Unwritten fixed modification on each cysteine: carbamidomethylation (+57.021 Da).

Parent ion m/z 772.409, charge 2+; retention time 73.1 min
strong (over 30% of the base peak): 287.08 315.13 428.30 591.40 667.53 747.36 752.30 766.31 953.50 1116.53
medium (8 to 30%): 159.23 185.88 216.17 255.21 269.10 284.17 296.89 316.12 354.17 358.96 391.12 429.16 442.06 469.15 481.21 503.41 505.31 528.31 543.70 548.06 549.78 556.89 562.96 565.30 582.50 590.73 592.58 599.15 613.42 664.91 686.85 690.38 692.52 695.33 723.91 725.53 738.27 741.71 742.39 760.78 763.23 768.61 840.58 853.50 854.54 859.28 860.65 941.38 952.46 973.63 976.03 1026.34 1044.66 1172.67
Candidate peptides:
  GQSVQALIGAIDSER [confident]
Modifications: none | Calculated monoisotopic mass: 1542.8002 Da | Backbone bonds with an ion: 7 of 14 | Neutral mass: 1542.803 Da | Residues the ladder does not order: G1-V4, A10-D12, S13-R15
Interpreted peaks: y3 391.12, y6 690.38, y7 747.36, y8 860.65, y9 973.63, y10 1044.66, y11 1172.67, b3-H2O 255.21, b4-H2O 354.17

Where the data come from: The specimen is from Methylorubrum extorquens PA1. Protein digestion was performed with trypsin. MS/MS on Orbitrap Fusion, fragmentation by HCD. Low-resolution MS/MS; allow 0.5 m/z on fragment masses.